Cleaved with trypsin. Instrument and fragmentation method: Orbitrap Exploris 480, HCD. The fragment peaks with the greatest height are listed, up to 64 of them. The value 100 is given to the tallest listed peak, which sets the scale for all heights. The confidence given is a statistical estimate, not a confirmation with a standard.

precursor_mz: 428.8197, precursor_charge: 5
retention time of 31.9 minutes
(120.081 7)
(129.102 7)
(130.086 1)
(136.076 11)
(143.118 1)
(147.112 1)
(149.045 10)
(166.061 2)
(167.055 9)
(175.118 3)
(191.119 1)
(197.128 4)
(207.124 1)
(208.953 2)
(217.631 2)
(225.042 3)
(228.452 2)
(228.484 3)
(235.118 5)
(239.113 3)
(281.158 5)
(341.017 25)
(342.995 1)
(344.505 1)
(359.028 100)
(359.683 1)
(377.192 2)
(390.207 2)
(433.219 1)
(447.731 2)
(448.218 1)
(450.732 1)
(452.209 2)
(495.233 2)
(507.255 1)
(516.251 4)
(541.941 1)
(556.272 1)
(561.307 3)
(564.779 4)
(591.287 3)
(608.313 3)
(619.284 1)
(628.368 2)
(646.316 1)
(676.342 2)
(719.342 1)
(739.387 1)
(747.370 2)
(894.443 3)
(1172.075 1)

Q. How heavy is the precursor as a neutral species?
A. 2139.062 Da, calculated as (m/z − 1.00728) × 5.

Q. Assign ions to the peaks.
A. 120.081 is immonium F, 129.102 is y1-H2O, 130.086 is y1-NH3, 136.076 is immonium Y, 147.112 is y1, 281.158 is y5^2, 344.505 is y9^3, 359.683 is b6-H2O^2, 447.731 is y8^2, 495.233 is internal-THQQ, 507.255 is y9-H2O^2, 516.251 is y9^2, 556.272 is y10-NH3^2, 561.307 is y5, 564.779 is y10^2, 591.287 is b5-NH3, 608.313 is b5, 646.316 is y11^2, 676.342 is y6, 719.342 is b6-NH3, 747.370 is y7, 894.443 is y8

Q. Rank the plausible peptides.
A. QLTHQQIYPHFADGSNRK
P(correct): 99%

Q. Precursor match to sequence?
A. The calculated m/z equals 428.8195; accordingly, the error equals +0.5 ppm.

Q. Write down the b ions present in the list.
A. b5.